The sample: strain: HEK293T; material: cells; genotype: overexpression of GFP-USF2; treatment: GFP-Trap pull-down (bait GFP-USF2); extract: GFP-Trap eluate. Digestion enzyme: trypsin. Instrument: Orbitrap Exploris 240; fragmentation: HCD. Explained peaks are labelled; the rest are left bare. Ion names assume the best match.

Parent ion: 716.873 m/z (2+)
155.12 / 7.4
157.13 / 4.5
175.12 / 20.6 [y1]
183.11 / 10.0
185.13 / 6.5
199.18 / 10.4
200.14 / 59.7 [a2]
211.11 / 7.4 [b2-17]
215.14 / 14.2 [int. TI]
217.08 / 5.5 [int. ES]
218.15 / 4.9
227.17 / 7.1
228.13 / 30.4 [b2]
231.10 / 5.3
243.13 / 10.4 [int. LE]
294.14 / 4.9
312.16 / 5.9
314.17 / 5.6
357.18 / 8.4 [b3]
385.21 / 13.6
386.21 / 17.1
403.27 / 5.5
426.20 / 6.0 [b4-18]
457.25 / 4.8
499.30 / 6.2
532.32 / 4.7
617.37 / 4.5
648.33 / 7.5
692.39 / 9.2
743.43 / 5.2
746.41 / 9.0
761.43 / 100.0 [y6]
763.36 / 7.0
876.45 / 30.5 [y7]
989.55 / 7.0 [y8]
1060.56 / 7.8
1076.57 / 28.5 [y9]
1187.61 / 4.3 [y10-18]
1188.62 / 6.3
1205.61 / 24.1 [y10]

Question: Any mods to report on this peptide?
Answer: No reportable modification.

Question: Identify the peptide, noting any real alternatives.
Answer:
1. NLESIDPQFTIR | secure, 99%

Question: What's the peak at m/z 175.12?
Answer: m/z 175.12 is assigned as y1, that is, the last residue (R), charge 1+.